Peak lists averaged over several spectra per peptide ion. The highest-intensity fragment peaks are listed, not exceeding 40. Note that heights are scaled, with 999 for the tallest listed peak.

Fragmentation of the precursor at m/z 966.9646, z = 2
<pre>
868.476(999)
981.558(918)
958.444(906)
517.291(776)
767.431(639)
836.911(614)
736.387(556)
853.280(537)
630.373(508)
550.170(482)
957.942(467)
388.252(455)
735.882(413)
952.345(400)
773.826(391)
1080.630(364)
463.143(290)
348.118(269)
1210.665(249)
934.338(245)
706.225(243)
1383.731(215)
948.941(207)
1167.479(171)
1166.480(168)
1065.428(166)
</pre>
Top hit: MESDSSSEVITHIEIQK (confidence 0.99)
PTMs: none
Calculated monoisotopic mass: 1931.9146 Da
Bond coverage: 11 of 16
Protein: Small ribosomal subunit protein uS3c (rps3, P06586)
Position in protein: 59-75
Organism: Zea mays
Residues the ladder does not order: M1-E2, S6-E8, I15-K17
Peak labels:
<pre>
868.476(999) y7
981.558(918) y8
958.444(906) p-NH3(2+)
517.291(776) y4
767.431(639) y6
836.911(614) y15(2+)
736.387(556) y13(2+)+i
853.280(537) b8
630.373(508) y5
550.170(482) b5
957.942(467) p-H2O(2+)
388.252(455) y3
735.882(413) y13(2+)
952.345(400) b9
773.826(391) ?
1080.630(364) y9
463.143(290) b4
348.118(269) b3
1210.665(249) ?
934.338(245) b9-H2O
706.225(243) b7-H2O
1383.731(215) y12
948.941(207) ?
1167.479(171) b11+i
1166.480(168) b11
1065.428(166) b10
</pre>

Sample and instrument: Sampled organism(s): Zea mays. Fragmentation type: CID.